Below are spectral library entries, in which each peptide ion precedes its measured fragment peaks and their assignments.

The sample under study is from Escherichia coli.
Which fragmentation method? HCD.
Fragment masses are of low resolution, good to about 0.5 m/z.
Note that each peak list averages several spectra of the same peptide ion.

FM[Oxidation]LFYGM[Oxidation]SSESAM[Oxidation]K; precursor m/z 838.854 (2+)
<pre>
214.15 = 100
231.04 = 21
233.16 = 11
267.20 = 8 "a2"
278.13 = 8 "b2-NH3"
292.22 = 21
295.13 = 79 "b2"
296.04 = 15
344.11 = 10
355.91 = 9
365.29 = 10 "y3"
408.24 = 57 "b3"
409.19 = 9 "b3 isotope"
424.21 = 10
452.21 = 18 "y4"
555.26 = 20 "b4"
571.51 = 11
588.34 = 11
604.29 = 11
612.39 = 9
658.24 = 18
665.59 = 10
668.31 = 9 "y6"
671.31 = 9
691.39 = 9
703.29 = 15
742.87 = 9
751.29 = 15
797.26 = 15
831.39 = 21
895.39 = 35
896.23 = 8
927.95 = 8
959.39 = 35 "y9"
960.36 = 11 "y9 isotope"
975.13 = 8
994.47 = 12
995.47 = 11
998.09 = 8
1004.55 = 22
1058.44 = 42
1059.50 = 26
1085.30 = 8
1117.81 = 10
1122.44 = 41 "y10"
1123.47 = 15 "y10 isotope"
1141.48 = 13
1186.45 = 10
1188.59 = 9
1189.76 = 11
1205.51 = 29
1206.51 = 14
1218.68 = 8
1252.74 = 8
1254.61 = 13
1255.63 = 11
1269.59 = 29 "y11"
1270.51 = 13 "y11 isotope"
1315.77 = 43
1317.30 = 9
1318.62 = 42
1319.65 = 27
1382.60 = 20 "y12"
1383.50 = 11
</pre>
Certainty: 99%

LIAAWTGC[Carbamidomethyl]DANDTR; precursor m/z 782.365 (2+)
<pre>
215.16 = 28
222.17 = 11
227.18 = 14 "b2"
235.95 = 10
243.12 = 15
244.12 = 12
253.30 = 11
256.12 = 25
269.01 = 15
276.20 = 30 "y2"
298.34 = 42 "b3"
300.20 = 12
314.14 = 13
324.25 = 14
344.35 = 18
369.30 = 10 "b4"
372.81 = 11
393.34 = 13
442.31 = 23
454.01 = 17
470.18 = 11
497.22 = 12
505.50 = 10 "y9++"
527.15 = 11
549.28 = 10
552.71 = 17
634.23 = 15
658.35 = 22
690.71 = 12
691.40 = 12 "y6"
693.38 = 15
698.34 = 14
713.10 = 12
716.27 = 10
746.21 = 15
764.83 = 11
773.37 = 26 "p-H2O++"
879.39 = 24
901.42 = 9
908.38 = 69 "y8"
909.38 = 20 "y8 isotope"
936.79 = 21
951.81 = 13
959.56 = 9
969.66 = 10
1009.48 = 63 "y9"
1010.40 = 36 "y9 isotope"
1011.64 = 10
1049.67 = 18
1092.38 = 10
1118.27 = 10
1121.33 = 11
1159.65 = 12
1177.55 = 22 "y10-H2O"
1195.54 = 100 "y10"
1218.79 = 24
1219.59 = 29
1220.65 = 13
1266.48 = 10 "y11"
1267.42 = 20
1322.15 = 13
1337.52 = 14 "y12"
1360.69 = 21
1452.73 = 9
</pre>
Certainty: 99%